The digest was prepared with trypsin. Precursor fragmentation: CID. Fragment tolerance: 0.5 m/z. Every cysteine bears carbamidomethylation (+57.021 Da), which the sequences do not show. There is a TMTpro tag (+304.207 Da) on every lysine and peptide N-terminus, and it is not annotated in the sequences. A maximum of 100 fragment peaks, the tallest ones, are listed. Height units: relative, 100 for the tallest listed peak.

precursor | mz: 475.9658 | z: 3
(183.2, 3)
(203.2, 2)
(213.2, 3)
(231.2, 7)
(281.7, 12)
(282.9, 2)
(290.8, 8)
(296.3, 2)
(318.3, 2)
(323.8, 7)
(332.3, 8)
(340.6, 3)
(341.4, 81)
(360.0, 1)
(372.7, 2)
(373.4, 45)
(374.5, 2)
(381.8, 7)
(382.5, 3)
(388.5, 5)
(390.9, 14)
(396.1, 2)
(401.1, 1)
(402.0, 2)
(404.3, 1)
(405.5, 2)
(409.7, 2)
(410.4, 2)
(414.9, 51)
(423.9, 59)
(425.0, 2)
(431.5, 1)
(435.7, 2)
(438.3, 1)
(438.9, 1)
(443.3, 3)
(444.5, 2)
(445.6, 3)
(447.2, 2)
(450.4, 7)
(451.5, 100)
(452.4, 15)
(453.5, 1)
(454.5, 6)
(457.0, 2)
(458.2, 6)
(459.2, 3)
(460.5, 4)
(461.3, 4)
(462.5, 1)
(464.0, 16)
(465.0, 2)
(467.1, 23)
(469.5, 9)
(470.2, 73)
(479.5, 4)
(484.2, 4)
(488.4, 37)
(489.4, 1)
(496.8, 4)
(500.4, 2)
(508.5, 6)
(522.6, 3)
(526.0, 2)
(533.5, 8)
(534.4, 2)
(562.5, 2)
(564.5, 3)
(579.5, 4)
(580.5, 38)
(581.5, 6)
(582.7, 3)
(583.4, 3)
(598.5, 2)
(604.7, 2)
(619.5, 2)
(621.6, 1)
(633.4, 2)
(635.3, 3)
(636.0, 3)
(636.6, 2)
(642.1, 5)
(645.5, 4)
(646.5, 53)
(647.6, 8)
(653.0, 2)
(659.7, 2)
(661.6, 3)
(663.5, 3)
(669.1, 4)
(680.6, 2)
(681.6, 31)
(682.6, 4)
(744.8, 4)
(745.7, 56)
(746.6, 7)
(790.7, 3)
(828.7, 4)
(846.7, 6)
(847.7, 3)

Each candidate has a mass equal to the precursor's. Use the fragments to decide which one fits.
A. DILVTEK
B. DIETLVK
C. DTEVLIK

A, sequence DILVTEK. Matching the b and y ions to the spectrum gives 11 for A, 6 for B and 5 for C.

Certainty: fairly confident, 95%
Annotated peaks: 332.3 = y3-H2O^2, 341.4 = y3^2, 373.4 = b4^2, 390.9 = y4^2, 414.9 = b5-H2O^2, 423.9 = b5^2, 451.5 = y1, 452.4 = y1 iso1, 470.2 = prec-H2O^3, 488.4 = b6^2, 533.5 = b2, 534.4 = b2 iso1, 562.5 = y2-H2O, 580.5 = y2, 581.5 = y2 iso1, 646.5 = b3, 647.6 = b3 iso1, 663.5 = y3-H2O, 681.6 = y3, 682.6 = y3 iso1, 745.7 = b4, 746.6 = b4 iso1, 846.7 = b5, 847.7 = b5 iso1